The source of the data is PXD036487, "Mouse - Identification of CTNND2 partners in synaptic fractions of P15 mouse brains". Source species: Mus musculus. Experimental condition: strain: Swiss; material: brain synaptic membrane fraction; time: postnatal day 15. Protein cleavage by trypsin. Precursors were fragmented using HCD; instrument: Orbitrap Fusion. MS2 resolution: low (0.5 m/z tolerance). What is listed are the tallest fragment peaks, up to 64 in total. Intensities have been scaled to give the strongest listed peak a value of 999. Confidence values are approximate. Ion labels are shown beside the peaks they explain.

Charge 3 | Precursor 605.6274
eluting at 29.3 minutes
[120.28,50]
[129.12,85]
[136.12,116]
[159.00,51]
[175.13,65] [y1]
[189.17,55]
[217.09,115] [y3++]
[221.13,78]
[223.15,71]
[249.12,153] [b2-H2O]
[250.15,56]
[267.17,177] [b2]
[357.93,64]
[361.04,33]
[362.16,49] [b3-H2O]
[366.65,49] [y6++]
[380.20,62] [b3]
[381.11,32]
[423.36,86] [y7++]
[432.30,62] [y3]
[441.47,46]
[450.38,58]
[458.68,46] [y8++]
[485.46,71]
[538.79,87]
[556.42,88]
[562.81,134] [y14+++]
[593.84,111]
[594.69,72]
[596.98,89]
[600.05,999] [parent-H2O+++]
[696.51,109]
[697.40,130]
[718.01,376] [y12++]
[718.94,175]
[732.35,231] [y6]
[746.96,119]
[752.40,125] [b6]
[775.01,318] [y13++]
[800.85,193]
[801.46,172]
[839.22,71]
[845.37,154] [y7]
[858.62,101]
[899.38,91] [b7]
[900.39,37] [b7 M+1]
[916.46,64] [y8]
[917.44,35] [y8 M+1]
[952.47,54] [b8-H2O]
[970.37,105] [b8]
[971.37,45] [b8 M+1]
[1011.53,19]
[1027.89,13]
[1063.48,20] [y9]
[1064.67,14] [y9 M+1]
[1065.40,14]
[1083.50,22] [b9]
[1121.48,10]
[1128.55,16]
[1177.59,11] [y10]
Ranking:
1) EHLEENFAIQGDKER - very high, 99%
Mods: none | Formula: C77H119N23O28 | Cleavages seen: 10 of 14 | Protein's organism: Mus musculus